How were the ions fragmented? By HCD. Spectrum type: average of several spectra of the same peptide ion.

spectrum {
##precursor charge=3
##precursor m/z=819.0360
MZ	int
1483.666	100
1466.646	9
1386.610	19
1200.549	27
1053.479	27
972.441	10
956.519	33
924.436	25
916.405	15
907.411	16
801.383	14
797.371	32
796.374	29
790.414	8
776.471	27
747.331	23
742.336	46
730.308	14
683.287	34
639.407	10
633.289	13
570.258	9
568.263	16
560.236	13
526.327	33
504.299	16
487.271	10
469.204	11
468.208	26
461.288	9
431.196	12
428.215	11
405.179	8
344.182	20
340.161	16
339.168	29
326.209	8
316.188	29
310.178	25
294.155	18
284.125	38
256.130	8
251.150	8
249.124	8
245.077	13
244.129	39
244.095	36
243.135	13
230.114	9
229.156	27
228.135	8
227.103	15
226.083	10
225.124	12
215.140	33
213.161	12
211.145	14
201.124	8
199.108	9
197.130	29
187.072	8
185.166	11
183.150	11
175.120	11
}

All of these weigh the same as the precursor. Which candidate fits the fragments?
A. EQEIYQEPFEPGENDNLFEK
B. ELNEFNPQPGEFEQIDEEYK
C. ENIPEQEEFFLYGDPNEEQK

B; ELNEFNPQPGEFEQIDEEYK. The number of matched b and y ions is 0 for A, 14 for B and 2 for C.

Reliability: 0.99
Marked peaks: {"y12": 1483.666, "y12++": 742.336, "internal-PGE": 284.125, "internal-NE": 244.095, "y5": 683.287, "a2": 215.140, "y6": 796.374, "b3-H2O": 339.168, "y8": 1053.479, "y9": 1200.549, "b4-H2O": 468.208, "y2": 310.178, "y7": 924.436, "b6": 747.331, "y11": 1386.610, "y4": 568.263, "internal-NPQ": 340.161, "y7-NH3": 907.411, "b6-NH3": 730.308, "internal-DE": 245.077, "b5": 633.289, "internal-PGEFE": 560.236, "b2": 243.135, "b2-H2O": 225.124, "internal-PGEF": 431.196, "b4-H2O iso1": 469.204, "internal-NE-H2O": 226.083, "b8": 972.441, "y12-NH3": 1466.646, "internal-FEQ": 405.179, "internal-GE": 187.072, "internal-LN": 228.135}